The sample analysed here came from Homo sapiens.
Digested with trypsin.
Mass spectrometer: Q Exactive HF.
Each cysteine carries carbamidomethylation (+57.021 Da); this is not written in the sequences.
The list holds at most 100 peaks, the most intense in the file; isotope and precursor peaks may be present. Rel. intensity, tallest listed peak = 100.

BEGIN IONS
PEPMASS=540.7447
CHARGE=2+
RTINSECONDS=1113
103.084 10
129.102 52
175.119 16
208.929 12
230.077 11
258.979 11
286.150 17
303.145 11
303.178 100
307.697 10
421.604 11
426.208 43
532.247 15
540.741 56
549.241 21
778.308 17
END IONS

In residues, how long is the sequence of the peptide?
8 amino acid residues.

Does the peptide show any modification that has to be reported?
No modification to report.

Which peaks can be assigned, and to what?
* 175.119 = y1
* 303.178 = y2
* 532.247 = y4
* 426.208 = y6²⁺
* 230.077 = b2
* 549.241 = b4
* 778.308 = b6
* 286.150 = y2-NH3
* 540.741 = p²⁺

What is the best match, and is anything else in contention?
NDYRNDQR
Certainty: very strong, 98%

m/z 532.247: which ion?
Ion y4 is the peak at m/z 532.247: the last 4 residues (NDQR), charge 1+.

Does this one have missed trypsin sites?
It contains 1, located after R4.

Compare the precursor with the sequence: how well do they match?
The theoretical m/z is 540.7445, which gives an error of +0.4 ppm.

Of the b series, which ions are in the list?
b2, b4 and b6.